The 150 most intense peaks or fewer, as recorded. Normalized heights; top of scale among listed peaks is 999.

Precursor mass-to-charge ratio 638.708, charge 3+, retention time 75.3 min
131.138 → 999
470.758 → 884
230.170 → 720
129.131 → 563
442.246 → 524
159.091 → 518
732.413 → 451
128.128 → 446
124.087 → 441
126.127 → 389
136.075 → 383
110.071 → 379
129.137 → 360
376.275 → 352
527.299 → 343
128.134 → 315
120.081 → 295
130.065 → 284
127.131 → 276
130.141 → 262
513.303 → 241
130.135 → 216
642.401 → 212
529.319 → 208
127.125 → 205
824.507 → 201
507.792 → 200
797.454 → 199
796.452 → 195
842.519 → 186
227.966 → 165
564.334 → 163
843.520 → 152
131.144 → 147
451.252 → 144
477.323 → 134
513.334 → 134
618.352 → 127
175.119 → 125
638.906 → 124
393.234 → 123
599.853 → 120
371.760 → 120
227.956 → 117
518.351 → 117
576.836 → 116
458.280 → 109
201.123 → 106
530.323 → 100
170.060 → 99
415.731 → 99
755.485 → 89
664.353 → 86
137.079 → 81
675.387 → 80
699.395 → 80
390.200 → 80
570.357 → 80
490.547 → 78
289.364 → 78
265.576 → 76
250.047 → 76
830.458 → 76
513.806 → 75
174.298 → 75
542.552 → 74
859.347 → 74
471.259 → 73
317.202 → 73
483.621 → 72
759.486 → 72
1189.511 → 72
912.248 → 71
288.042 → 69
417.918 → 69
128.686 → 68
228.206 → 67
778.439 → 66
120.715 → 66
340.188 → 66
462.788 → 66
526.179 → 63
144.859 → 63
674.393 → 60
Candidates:
* (tmt)-VEAILSIYPEGHK(tmt) | 0.99
Monoisotopic mass: 1913.1028 Da; Share of listed intensity explained: 50%; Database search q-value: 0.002; Protein: GH08937p (ND-24, Q7JYN2); Residues: 83-95; Species: Drosophila melanogaster; Observed mass: 1913.102 Da
Explained peaks:
| m/z | ion |
|---|---|
| 110.071 | Imm-H |
| 126.127 | reporter |
| 127.125 | reporter |
| 127.131 | reporter |
| 128.128 | reporter |
| 128.134 | reporter |
| 129.131 | reporter |
| 129.137 | reporter |
| 130.135 | reporter |
| 130.141 | reporter |
| 131.138 | reporter |
| 131.144 | reporter |
| 136.075 | Imm-Y |
| 137.079 | Imm-Y iso1 |
| 230.170 | cleaved tag |
| 376.275 | y1 |
| 458.280 | b2 |
| 513.334 | y2 |
| 529.319 | b3 |
| 530.323 | b3 iso1 |
| 570.357 | y3 |
| 642.401 | b4 |
| 699.395 | y4 |
| 755.485 | b5 |
| 778.439 | y5-18 |
| 796.452 | y5 |
| 797.454 | y5 iso1 |
| 824.507 | b6-18 |
| 842.519 | b6 |
| 843.520 | b6 iso1 |

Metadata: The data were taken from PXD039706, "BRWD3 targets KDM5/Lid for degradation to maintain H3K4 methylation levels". Species sampled: Drosophila melanogaster. Conditions of this sample: material: embryos; time: 18-24 h after egg laying; extract: anti-HA immunoprecipitation; mixed conditions: BRWD3-HA IP and Oregon-R control IP, 3 replicates each. enzyme=trypsin. The peptide ions were fragmented by HCD; the mass spectrometer was Orbitrap Fusion.